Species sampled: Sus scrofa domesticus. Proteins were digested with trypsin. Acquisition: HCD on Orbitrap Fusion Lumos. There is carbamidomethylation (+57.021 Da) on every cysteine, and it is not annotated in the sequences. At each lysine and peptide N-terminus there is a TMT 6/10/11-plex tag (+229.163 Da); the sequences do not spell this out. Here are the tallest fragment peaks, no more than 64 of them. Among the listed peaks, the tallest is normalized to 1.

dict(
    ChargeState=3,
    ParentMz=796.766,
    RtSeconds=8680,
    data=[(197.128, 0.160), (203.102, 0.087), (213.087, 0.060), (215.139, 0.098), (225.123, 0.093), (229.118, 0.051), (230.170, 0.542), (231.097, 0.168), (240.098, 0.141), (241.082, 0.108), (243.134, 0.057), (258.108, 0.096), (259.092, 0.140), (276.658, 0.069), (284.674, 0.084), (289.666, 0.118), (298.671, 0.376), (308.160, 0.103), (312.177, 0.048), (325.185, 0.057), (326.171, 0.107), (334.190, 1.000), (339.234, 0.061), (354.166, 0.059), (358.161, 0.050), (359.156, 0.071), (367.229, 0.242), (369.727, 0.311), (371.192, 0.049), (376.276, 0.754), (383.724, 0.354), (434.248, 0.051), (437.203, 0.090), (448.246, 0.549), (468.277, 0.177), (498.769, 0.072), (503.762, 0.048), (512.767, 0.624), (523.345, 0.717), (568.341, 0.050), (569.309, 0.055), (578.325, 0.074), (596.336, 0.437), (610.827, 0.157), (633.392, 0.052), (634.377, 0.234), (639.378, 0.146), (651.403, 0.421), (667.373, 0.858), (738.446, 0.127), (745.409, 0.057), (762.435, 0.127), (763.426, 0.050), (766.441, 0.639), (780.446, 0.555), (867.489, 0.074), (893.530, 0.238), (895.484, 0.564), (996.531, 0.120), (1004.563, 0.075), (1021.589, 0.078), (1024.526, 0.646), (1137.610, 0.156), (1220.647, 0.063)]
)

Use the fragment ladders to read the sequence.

Precursor record: m/z 796.766 | charge 3+ | neutral mass 2387.276 Da.

Take water plus a proton (19.018) as the start and read the y series from the C-terminus:
y1 376.276: +357.258 = K(+229.16)
y2 523.345: +147.069 = F
y3 651.403: +128.058 = Q
y4 780.446: +129.043 = E
y5 893.530: +113.084 = L/I
y6 1021.589: +128.059 = Q
Gap from the last y ion to MH+: 1366.69 = unidentified residues

b fragments, read from the N-terminus, starting with one proton (1.007):
b1 367.229: +366.222 = H with the terminal +229.16
b2 468.277: +101.048 = T
b3 596.336: +128.059 = Q
b4 667.373: +71.037 = A
b5 766.441: +99.068 = V
b6 895.484: +129.043 = E
b7 1024.526: +129.042 = E
b8 1137.610: +113.084 = L/I

From b 1137.610, y 1021.589 and the neutral mass: 230.09 = possibly E + T, or M + V (order not shown)

Together the steps give HTQAVEEL[230.09]QLEQFK, with each open stretch written as its mass. Each L may be isoleucine.

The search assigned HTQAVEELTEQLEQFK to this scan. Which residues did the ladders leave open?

TE weighs 230.090, for the gap of 230.09.
Whole peptide: calculated 2387.274 Da, measured 2387.276.

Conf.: 0.99
Labelled peaks: 376.276 = y1, 523.345 = y2, 651.403 = y3, 780.446 = y4, 893.530 = y5, 1021.589 = y6, 367.229 = b1, 468.277 = b2, 596.336 = b3, 298.671 = b3(2+), 667.373 = b4, 334.190 = b4(2+), 766.441 = b5, 383.724 = b5(2+), 895.484 = b6, 448.246 = b6(2+), 1024.526 = b7, 512.767 = b7(2+), 1137.610 = b8, 569.309 = b8(2+), 633.392 = y3-H2O, 634.377 = y3-NH3, 762.435 = y4-H2O, 763.426 = y4-NH3, 1004.563 = y6-NH3, 578.325 = b3-H2O, 289.666 = b3-H2O(2+), 325.185 = b4-H2O(2+), 503.762 = b7-H2O(2+), 1220.647 = b9-H2O, 610.827 = b9-H2O(2+), 339.234 = a1, 568.341 = a3, 639.378 = a4, 738.446 = a5, 867.489 = a6, 996.531 = a7, 197.128 = int(LT-H2O), 203.102 = int(TE-CO), 213.087 = int(TE-H2O), 215.139 = int(LT), 225.123 = int(EL-H2O), 229.118 = int(VE), 231.097 = int(TE), 240.098 = int(EQ-H2O), 241.082 = int(EE-H2O), 243.134 = int(EL), 258.108 = int(EQ), 259.092 = int(EE), 358.161 = int(VEE), 359.156 = int(TEQ), 371.192 = int(EQL), 230.170 = cleaved tag